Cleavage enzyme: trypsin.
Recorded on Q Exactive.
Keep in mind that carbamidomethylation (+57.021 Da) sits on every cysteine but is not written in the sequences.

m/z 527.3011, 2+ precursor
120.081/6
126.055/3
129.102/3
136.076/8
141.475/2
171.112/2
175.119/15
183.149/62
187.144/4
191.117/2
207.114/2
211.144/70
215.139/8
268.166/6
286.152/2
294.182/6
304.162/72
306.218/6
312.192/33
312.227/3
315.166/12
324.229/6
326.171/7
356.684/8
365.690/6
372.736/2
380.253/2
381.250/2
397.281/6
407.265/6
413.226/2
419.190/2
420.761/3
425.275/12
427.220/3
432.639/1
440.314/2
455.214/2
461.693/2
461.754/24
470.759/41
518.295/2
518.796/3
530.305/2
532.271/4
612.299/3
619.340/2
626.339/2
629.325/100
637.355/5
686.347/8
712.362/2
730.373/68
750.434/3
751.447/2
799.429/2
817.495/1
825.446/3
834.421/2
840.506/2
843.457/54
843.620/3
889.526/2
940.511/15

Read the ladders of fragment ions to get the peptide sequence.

Precursor m/z 527.3011, charge 2+, neutral mass 1052.588 Da.

The y ions, taken from the C-terminus, build up from water plus a proton (19.018):
y1 175.119: +156.101 = R
y2 304.162: +129.043 = E
y3 419.190: +115.028 = D
y4 532.271: +113.081 = L/I
y5 629.325: +97.054 = P
y6 730.373: +101.048 = T
y7 843.457: +113.084 = L/I
y8 940.511: +97.054 = P
From the last y ion to the whole peptide (MH+): 113.08 = L/I

For the b series, read from the N-terminus and start from a proton (1.007):
b2 211.144: +210.137 = a mass that would fit L/I + P
b3 324.229: +113.085 = L/I
b4 425.275: +101.046 = T
b 750.434: +325.159 = a gap, left open
Last b ion to whole peptide (MH+, less water): 285.15 = a mass that would fit E + R, or V + W

Matched peptide: LPLTPLDER. Calculated mass: 1052.587 Da. Telling L from I takes more than these masses.

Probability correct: 0.99
Fragment annotation: 175.119 [y1]; 304.162 [y2]; 419.190 [y3]; 532.271 [y4]; 629.325 [y5]; 315.166 [y5^2]; 730.373 [y6]; 365.690 [y6^2]; 843.457 [y7]; 940.511 [y8]; 470.759 [y8^2]; 211.144 [b2]; 324.229 [b3]; 425.275 [b4]; 750.434 [b7]; 286.152 [y2-H2O]; 612.299 [y5-NH3]; 712.362 [y6-H2O]; 356.684 [y6-H2O^2]; 825.446 [y7-H2O]; 413.226 [y7-H2O^2]; 461.754 [y8-H2O^2]; 306.218 [b3-H2O]; 407.265 [b4-H2O]; 183.149 [a2]; 397.281 [a4]; 518.295 [parent-H2O^2]; 187.144 [internal LT-CO]; 215.139 [internal LT]; 294.182 [internal PLT-H2O]; 312.192 [internal PLT]; 326.171 [internal PLD]; 427.220 [internal TPLD]; 455.214 [internal PLDE]; 637.355 [internal PLTPLD]